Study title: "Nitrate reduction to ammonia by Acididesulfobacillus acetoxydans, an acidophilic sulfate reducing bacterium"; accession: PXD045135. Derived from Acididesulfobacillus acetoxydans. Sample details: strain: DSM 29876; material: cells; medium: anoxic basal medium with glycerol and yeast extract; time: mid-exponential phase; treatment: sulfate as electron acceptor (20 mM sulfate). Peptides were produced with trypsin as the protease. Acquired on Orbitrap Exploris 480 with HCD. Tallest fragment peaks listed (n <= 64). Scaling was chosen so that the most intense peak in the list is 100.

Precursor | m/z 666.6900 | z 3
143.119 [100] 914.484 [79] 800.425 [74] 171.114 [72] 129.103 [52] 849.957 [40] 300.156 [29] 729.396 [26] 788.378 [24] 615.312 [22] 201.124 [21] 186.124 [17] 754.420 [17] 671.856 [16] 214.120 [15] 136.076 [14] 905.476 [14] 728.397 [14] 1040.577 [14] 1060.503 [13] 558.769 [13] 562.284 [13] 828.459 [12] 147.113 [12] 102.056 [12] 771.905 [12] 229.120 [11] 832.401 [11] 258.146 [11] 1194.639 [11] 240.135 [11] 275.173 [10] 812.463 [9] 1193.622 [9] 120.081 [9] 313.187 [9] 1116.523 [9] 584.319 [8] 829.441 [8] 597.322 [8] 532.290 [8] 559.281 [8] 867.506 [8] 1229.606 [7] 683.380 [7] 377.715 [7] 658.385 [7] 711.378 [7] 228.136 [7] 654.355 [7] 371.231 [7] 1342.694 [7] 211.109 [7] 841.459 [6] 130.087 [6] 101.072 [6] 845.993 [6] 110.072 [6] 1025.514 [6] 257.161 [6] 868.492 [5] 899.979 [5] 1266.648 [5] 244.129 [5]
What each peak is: 147.113 y1 +K | 275.173 y2 +Q | 562.284 y5 +TGE | 788.378 y7 +PE | 1116.523 y10 +GRD | 558.769 y10++ | 1229.606 y11 +L | 615.312 y11++ | 1342.694 y12 +L | 671.856 y12++ | 728.397 y13++ +L | 771.905 y14++ +S | 800.425 y15++ +G | 849.957 y16++ +V | 914.484 y17++ +E | 171.114 b2 +AV | 300.156 b3 +E | 129.103 y1-H2O | 130.087 y1-NH3 | 257.161 y2-H2O | 258.146 y2-NH3 | 905.476 y17-H2O++ | 597.322 b12-NH3++ | 143.119 a2 | 201.124 int SL | 211.109 int VE-H2O | 229.120 int VE | 244.129 int VGS | 371.231 int GSLL | 101.072 immonium Q | 102.056 immonium E
Top hit: AVEVGSLLLGRDPETGEQK
Confidence: 0.99
Could also be: -
Formula: C85H144N24O31
Calculated monoisotopic mass: 1997.0429 Da
Error: +2.6 ppm
Matched intensity: 69%
Bond coverage: 12 of 18
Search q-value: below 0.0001
Protein match: Tryptophanase (tnaA, A0A8S0VXQ2)
Location: 380-398
Protein's organism: Acididesulfobacillus acetoxydans
Precursor neutral mass: 1997.048 Da